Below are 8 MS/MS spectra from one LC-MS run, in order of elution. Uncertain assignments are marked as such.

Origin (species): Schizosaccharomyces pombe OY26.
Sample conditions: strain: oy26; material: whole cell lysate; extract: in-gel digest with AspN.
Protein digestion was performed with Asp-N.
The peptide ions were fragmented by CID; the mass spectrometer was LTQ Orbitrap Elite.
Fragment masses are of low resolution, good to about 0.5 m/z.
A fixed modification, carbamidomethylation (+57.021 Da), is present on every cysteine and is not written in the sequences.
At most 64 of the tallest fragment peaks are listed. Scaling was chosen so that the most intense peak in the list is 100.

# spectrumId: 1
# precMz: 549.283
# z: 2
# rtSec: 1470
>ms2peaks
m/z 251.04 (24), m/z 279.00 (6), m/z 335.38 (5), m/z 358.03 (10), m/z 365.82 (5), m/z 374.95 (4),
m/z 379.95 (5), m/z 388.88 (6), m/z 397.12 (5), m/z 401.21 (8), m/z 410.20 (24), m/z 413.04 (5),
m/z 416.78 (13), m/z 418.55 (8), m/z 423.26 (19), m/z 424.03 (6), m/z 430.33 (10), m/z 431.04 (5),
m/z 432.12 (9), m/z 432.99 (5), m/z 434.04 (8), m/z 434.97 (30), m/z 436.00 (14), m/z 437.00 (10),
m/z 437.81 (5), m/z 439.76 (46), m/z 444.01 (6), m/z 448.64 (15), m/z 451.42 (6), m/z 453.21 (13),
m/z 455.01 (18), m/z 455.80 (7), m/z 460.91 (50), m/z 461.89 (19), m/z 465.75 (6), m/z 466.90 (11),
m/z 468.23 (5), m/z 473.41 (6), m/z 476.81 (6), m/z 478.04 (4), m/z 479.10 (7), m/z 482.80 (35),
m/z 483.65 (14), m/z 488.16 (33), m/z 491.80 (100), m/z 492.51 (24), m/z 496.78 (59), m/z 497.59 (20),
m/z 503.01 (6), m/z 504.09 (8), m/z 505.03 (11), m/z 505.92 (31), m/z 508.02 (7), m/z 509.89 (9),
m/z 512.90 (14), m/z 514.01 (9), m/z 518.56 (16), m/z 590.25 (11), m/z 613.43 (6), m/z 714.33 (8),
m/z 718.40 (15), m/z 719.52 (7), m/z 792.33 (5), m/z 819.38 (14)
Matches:
#1 DYTKRKAES, 0.99
Calculated monoisotopic mass: 1096.5513 Da
Source protein: AdoMet-dependent rRNA methyltransferase spb1 (spb1, O42832)
Taxon: Schizosaccharomyces pombe
Peak assignments: y5+ at 590.25, y6+ +K at 718.40, y7+ +T at 819.38, y7++ at 410.20, y8++ +Y at 491.80, b2+ +DY at 279.00, b6+ at 792.33, b8++ +AE at 496.78, a2+ at 251.04, y6+ isotope at 719.52

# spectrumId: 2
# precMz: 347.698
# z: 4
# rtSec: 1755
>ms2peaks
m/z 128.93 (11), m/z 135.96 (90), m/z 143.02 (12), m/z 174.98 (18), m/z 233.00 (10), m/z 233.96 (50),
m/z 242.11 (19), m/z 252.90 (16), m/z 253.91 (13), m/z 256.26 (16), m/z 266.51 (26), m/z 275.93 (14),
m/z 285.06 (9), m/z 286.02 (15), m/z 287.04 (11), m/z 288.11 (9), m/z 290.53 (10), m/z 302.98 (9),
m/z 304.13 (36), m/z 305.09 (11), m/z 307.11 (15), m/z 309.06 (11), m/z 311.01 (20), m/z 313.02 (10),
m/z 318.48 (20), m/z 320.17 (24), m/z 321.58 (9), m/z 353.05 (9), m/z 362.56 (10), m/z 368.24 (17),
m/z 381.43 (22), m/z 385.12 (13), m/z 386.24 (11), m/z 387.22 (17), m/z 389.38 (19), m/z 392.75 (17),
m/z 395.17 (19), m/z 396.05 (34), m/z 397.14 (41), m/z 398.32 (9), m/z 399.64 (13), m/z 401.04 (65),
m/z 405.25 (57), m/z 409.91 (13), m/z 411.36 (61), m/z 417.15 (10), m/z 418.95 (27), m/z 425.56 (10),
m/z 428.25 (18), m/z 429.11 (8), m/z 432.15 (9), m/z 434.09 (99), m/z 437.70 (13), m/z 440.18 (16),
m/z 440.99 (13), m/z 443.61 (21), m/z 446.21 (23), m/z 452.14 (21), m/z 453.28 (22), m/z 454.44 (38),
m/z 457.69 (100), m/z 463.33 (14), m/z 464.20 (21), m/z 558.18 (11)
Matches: unidentified

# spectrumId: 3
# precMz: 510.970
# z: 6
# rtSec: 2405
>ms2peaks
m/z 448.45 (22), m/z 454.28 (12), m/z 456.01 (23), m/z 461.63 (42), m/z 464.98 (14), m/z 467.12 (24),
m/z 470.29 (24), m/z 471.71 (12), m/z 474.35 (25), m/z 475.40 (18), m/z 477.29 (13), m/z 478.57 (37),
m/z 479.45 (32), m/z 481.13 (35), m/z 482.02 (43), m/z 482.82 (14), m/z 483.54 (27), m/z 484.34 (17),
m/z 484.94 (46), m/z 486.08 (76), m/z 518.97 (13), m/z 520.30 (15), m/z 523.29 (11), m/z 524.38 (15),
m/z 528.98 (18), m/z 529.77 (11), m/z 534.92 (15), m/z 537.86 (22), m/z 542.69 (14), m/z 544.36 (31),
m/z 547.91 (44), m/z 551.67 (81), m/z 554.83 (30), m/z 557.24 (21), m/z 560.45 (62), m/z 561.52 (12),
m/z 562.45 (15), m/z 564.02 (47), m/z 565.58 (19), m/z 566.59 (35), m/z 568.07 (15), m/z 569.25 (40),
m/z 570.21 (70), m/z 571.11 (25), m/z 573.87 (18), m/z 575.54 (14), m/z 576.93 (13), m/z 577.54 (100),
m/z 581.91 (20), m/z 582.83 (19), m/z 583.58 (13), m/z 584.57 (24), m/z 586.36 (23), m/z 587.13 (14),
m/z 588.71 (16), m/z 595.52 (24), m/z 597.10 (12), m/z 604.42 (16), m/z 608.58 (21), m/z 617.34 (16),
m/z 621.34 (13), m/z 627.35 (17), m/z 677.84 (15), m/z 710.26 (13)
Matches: unassigned

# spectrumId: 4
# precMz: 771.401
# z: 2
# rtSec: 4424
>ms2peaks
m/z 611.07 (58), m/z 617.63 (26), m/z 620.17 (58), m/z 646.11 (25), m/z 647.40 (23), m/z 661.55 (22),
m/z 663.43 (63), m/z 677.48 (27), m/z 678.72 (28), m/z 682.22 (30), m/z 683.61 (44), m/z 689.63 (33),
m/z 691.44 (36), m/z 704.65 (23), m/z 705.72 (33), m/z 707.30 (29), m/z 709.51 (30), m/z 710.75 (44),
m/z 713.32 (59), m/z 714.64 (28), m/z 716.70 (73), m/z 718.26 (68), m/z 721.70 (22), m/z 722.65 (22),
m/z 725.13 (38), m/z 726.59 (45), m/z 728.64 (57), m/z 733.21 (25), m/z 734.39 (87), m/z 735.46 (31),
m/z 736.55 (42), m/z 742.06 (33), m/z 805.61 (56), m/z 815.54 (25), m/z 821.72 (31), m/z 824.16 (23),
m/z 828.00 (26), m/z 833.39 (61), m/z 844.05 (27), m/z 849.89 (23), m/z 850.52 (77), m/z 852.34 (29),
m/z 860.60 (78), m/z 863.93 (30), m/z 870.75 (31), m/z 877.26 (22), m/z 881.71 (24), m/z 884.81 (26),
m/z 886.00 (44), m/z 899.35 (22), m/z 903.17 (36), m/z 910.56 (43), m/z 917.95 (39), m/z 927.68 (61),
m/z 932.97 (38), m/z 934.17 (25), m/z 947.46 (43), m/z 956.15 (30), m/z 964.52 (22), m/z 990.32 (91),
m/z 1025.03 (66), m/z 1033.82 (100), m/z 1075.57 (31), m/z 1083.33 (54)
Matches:
#1 DRDYLVANKYTIA, 0.35
#2 none of these, 0.65
Peak assignments: y6+ at 709.51, b5+ at 663.43, b7+ +VA at 833.39, b8+ +N at 947.46, b9+ +K at 1075.57, b7-H2O+ at 815.54

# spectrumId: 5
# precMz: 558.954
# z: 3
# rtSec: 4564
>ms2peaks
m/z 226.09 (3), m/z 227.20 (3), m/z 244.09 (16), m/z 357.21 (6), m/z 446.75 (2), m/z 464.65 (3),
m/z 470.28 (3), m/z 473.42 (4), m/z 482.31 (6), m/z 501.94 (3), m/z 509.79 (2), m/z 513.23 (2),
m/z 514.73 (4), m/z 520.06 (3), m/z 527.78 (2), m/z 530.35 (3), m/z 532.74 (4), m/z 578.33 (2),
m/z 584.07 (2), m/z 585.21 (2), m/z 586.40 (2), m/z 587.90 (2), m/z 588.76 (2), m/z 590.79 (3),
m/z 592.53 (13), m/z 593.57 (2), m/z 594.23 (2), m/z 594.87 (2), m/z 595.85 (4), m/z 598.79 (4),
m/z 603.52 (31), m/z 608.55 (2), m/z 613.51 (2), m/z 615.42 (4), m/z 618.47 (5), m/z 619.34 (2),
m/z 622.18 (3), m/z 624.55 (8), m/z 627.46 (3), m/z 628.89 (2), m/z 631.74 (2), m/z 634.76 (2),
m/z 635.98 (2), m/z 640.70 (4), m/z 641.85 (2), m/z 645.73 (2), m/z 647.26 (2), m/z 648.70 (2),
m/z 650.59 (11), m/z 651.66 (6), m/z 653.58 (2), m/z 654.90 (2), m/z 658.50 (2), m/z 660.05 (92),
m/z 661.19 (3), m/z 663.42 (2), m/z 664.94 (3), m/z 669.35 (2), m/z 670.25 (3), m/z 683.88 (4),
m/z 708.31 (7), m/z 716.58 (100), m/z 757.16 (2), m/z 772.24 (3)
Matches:
#1 DQILEIAMQSRKEN, 0.90
Calculated monoisotopic mass: 1673.8407 Da
Source protein: Eukaryotic translation initiation factor 4 gamma (tif471, Q10475)
Taxon: Schizosaccharomyces pombe
Peak assignments: y10++ at 603.52, y11++ +L at 660.05, y12++ +I at 716.58, b2+ +DQ at 244.09, b3+ +I at 357.21, b4+ +L at 470.28

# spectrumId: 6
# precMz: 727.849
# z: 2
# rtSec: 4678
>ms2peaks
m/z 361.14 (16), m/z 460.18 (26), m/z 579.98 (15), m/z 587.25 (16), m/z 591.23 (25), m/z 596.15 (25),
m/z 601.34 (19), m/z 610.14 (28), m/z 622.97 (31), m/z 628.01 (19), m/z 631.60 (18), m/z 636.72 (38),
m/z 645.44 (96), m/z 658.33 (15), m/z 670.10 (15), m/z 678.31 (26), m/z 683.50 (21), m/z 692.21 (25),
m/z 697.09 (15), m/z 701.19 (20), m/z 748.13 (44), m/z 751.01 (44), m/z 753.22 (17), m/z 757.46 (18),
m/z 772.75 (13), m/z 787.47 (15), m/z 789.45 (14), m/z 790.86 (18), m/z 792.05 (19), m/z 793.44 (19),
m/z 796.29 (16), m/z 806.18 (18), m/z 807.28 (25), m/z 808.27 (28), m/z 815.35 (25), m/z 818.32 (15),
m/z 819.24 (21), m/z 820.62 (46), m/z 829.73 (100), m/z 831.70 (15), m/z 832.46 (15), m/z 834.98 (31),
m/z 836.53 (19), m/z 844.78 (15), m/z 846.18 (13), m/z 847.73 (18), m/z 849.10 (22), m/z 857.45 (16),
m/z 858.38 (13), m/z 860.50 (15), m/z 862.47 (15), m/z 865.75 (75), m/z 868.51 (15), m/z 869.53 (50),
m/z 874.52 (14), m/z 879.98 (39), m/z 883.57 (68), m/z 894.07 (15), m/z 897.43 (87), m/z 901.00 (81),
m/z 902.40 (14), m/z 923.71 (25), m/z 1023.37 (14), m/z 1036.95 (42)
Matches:
#1 VNFASEVDKNNAF, 0.40
#2 none of these, 0.60
Peak assignments: y7+ at 807.28, y9+ +SE at 1023.37, b3+ +VNF at 361.14, b8+ at 862.47, b12++ at 645.44

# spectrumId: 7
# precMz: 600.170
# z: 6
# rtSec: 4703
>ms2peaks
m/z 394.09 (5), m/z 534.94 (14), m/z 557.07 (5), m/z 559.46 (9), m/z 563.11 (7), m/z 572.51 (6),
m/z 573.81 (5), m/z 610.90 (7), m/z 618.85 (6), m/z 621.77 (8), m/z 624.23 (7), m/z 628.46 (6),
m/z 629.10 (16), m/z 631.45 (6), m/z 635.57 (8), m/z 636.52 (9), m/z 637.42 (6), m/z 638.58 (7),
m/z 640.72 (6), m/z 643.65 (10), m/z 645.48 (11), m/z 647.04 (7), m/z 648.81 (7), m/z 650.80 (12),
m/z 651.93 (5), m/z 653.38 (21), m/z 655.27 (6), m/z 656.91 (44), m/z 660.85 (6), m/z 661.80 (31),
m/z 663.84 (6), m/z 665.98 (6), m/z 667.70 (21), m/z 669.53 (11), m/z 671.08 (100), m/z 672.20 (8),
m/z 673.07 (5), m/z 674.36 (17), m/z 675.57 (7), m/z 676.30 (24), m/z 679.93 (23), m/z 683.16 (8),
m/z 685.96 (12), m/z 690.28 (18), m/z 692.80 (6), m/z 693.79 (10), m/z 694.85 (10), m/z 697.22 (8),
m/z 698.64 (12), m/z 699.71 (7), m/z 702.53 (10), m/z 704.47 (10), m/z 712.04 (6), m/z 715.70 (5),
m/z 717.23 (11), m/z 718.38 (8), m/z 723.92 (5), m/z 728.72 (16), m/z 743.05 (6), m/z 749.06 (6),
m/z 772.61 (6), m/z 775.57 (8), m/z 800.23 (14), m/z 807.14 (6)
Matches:
#1 DMAGVMKPKAARLLISAIREKHPELPIHVHTH, 0.35
#2 none of these, 0.65
Peak assignments: y3+ +HTH at 394.09, b12++ at 629.10

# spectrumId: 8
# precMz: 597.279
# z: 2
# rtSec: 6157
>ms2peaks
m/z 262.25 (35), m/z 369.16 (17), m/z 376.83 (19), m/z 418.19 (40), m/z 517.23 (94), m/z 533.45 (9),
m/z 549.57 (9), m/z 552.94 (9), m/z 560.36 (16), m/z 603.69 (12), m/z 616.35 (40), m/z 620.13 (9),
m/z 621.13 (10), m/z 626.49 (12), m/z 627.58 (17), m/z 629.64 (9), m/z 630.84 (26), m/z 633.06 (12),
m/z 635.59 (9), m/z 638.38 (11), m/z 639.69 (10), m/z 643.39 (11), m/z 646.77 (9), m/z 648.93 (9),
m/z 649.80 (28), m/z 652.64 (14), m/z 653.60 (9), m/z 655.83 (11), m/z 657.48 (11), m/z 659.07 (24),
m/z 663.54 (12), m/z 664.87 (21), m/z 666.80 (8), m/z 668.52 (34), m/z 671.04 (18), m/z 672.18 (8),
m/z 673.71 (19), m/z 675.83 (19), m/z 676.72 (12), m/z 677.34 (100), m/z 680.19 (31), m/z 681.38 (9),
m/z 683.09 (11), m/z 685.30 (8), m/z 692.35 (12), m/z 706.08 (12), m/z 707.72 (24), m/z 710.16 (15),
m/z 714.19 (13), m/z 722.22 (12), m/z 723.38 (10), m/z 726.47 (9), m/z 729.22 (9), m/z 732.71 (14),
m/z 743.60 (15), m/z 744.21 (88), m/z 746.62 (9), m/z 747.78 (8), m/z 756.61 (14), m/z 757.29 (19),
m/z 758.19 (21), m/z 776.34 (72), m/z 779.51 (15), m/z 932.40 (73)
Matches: no peptide assigned